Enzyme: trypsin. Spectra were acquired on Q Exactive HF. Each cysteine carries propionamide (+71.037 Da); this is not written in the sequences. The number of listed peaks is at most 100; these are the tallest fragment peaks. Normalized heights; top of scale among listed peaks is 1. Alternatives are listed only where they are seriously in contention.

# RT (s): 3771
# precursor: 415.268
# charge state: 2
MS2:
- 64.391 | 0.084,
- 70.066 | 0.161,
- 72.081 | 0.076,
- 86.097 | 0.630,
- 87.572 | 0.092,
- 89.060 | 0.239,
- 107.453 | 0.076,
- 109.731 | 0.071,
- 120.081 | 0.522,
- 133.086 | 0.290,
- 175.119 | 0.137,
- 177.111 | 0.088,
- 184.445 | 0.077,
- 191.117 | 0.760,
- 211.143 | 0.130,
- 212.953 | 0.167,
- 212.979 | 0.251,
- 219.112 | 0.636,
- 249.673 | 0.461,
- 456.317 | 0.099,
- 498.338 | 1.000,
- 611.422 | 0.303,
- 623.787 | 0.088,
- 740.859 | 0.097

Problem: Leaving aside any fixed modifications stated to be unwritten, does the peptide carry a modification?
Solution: No reportable modification.

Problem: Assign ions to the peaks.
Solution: 70.066 imm. P; 86.097 imm. L/I; 120.081 imm. F; 175.119 y1; 191.117 a2; 211.143 internal-LP; 219.112 b2; 249.673 y4^2; 498.338 y4; 611.422 y5

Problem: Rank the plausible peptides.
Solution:
1) AFLPLIR (prob. 90%)

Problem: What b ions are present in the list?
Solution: b2.